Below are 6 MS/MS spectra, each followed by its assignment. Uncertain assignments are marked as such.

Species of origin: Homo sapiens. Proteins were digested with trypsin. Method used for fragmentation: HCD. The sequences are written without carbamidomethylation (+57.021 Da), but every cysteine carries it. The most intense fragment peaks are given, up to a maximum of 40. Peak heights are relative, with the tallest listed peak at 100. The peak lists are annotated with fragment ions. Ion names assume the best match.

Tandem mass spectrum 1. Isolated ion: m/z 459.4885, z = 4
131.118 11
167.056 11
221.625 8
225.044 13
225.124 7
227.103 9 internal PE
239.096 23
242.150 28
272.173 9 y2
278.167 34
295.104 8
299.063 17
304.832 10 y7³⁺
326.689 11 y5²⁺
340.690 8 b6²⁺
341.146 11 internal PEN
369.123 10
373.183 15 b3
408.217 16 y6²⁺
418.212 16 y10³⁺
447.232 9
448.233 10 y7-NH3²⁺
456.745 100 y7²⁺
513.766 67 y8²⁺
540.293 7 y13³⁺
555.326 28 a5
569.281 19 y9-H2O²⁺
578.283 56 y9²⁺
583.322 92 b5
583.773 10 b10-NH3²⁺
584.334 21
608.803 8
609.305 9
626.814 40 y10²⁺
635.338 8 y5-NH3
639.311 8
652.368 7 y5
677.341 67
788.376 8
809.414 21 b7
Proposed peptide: TDRPLPENPYHSRPR 99%
Monoisotopic mass: 1833.9234 Da
Observed mass: 1833.925 Da

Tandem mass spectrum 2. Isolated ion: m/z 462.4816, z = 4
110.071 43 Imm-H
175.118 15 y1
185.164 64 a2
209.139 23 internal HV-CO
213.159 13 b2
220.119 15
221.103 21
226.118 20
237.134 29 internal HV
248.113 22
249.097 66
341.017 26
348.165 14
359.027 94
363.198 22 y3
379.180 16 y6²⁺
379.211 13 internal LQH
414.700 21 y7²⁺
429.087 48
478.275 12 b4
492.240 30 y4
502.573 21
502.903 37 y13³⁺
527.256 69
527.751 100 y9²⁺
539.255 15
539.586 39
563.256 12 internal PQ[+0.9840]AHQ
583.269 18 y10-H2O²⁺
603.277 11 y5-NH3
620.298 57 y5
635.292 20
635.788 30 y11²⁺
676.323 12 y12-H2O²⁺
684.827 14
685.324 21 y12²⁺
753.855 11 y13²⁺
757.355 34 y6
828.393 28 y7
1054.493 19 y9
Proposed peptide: VLQHVSEPQ[+0.9840]AHQESTR 70%; else VLQHVSEPQAHQESTR at M+1 25%; else VLQ[+0.9840]HVSEPQAHQESTR 5%
Observed mass: 1845.897 Da

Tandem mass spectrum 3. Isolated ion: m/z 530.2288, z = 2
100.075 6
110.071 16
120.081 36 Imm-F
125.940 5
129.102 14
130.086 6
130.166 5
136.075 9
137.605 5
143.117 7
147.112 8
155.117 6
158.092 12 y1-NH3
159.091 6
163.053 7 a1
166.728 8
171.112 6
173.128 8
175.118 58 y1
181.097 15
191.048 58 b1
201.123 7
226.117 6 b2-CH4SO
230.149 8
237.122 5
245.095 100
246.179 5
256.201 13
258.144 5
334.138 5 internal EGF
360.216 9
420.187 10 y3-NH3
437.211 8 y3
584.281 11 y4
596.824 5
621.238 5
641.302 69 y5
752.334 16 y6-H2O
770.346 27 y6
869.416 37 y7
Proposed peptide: [+43.0058]-M[+15.9949]VEGFFDR 99%
Monoisotopic mass: 1058.4491 Da
Observed mass: 1058.443 Da

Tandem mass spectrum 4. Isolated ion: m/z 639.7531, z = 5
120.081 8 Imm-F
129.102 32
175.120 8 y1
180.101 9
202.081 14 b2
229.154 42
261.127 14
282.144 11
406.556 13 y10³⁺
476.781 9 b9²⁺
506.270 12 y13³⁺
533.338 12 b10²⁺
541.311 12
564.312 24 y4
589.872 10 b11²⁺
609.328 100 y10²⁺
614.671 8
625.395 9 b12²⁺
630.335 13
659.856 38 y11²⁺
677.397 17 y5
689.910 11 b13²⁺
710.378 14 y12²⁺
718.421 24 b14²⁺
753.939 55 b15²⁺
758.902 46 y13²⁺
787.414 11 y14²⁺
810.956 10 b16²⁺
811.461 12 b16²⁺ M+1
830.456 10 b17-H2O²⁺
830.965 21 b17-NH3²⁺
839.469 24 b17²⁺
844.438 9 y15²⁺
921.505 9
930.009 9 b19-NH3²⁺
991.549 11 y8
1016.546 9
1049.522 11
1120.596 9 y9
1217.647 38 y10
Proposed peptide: SNAPRVKAKIIAEGANGPTTPEADKIFLER at M+1 90%
Monoisotopic mass: 3192.7255 Da
Observed mass: 3193.729 Da (M+1 peak)

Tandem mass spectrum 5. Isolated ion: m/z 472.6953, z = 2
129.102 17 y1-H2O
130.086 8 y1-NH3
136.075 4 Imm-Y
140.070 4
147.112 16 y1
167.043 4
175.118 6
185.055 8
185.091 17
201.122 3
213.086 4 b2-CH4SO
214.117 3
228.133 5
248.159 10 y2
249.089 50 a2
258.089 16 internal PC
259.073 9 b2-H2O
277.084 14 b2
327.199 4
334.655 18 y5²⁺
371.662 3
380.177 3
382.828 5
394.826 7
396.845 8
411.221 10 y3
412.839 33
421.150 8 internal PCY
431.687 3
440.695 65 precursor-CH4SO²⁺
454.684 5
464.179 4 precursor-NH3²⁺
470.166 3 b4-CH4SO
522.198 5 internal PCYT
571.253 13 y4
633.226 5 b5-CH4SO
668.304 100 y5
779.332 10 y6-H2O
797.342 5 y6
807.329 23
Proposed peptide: M[+15.9949]EPCYTK 99%
Monoisotopic mass: 943.3779 Da
Observed mass: 943.376 Da

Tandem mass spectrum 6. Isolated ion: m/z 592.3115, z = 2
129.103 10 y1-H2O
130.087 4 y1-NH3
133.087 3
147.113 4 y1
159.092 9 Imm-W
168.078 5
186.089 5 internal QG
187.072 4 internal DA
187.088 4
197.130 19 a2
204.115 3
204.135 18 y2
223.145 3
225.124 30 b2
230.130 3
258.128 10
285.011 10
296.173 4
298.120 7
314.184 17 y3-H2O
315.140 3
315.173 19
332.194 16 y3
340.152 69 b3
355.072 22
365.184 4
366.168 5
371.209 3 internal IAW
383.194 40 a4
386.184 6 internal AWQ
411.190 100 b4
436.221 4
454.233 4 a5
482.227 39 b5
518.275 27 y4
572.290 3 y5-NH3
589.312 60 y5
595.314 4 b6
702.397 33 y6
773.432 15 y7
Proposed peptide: [-17.0265]-QLDAAIAWQGK 99%
Monoisotopic mass: 1182.6033 Da
Observed mass: 1182.608 Da